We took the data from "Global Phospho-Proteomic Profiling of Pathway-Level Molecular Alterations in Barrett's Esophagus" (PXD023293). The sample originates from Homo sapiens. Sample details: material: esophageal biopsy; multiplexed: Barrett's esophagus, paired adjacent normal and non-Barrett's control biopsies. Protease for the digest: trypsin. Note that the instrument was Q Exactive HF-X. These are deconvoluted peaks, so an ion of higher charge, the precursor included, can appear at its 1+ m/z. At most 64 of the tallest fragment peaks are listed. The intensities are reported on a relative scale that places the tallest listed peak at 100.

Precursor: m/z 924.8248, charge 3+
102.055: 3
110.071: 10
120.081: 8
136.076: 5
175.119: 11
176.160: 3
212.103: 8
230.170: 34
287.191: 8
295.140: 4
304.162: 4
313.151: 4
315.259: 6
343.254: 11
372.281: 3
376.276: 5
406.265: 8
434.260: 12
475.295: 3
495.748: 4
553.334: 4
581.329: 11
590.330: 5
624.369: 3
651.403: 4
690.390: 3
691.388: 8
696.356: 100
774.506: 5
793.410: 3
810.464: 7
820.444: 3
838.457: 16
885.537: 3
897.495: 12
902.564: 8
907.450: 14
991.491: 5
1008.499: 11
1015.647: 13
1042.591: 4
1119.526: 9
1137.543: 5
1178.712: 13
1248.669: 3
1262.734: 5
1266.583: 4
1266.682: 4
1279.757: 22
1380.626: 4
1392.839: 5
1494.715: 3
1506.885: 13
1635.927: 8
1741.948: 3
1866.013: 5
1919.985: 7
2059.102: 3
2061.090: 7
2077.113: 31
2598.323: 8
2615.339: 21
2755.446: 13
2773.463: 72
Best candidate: [+229.1629]-GFFDPNTEENLTYLQLK[+229.1629]ER
Est. probability: 99%
PTMs: a TMT 6/10/11-plex tag on the N-terminus and a TMT 6/10/11-plex tag on K17; Monoisotopic mass: 2771.4536 Da; Precursor error: -0.4 ppm; Cleavages seen: 17 of 18; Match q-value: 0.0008; Protein match: Desmoplakin (DSP, P15924); Position in protein: 2414-2432; Species: Homo sapiens; Neutral mass: 2771.453 Da
Identified fragments:
imm E: 102.055
imm F: 120.081
imm Y: 136.076
y1: 175.119
int. PN: 212.103
whole tag: 230.170
b1: 287.191
int. PNT-H2O: 295.140
y2: 304.162
int. PNT: 313.151
a2: 406.265
b2: 434.260
a3: 553.334
b3: 581.329
b4: 696.356
y4: 774.506
b5: 793.410
y5-NH3: 885.537
y5: 902.564
b6: 907.450
b7: 1008.499
y6: 1015.647
b8-H2O: 1119.526
b8: 1137.543
y7: 1178.712
y8-NH3: 1262.734
b9: 1266.583
y8: 1279.757
b10: 1380.626
y9: 1392.839
y10: 1506.885
y11: 1635.927
y13: 1866.013
y15-H2O: 2059.102
y15: 2077.113